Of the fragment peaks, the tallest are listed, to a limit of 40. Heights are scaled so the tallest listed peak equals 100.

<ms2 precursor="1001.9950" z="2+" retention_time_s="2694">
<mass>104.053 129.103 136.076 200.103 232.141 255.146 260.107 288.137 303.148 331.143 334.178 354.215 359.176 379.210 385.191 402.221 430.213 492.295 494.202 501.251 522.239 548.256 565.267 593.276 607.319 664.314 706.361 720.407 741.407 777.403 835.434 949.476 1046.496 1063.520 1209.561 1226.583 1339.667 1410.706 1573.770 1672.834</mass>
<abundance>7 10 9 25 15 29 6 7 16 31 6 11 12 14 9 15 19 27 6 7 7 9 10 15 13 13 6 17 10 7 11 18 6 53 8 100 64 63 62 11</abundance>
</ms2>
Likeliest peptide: AAGMVYALYNNDLDLFGR 99%
Modifications: none; Calculated monoisotopic mass: 2001.9618 Da; Bonds covered: 14 of 17; Order not shown by the fragments: A1-G3, G17-R18
Fragment assignments:
* 232.141 = y2
* 379.210 = y3
* 492.295 = y4
* 607.319 = y5
* 720.407 = y6
* 835.434 = y7
* 949.476 = y8
* 1063.520 = y9
* 1226.583 = y10
* 1339.667 = y11
* 1410.706 = y12
* 1573.770 = y13
* 1672.834 = y14
* 200.103 = b3
* 331.143 = b4
* 430.213 = b5
* 593.276 = b6
* 664.314 = b7
* 777.403 = b8
* 1046.496 = y9-NH3
* 1209.561 = y10-NH3
* 303.148 = a4
* 402.221 = a5
* 260.107 = AGM internal
* 288.137 = GMV internal
* 334.178 = VYA internal
* 359.176 = AGMV internal
* 104.053 = immonium M
* 136.076 = immonium Y

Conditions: Species listed for the study: Nitratidesulfovibrio vulgaris str. Hildenborough and Methanococcus maripaludis S2. Digested with trypsin. MS2 spectra: HCD, acquired on Orbitrap Exploris 480.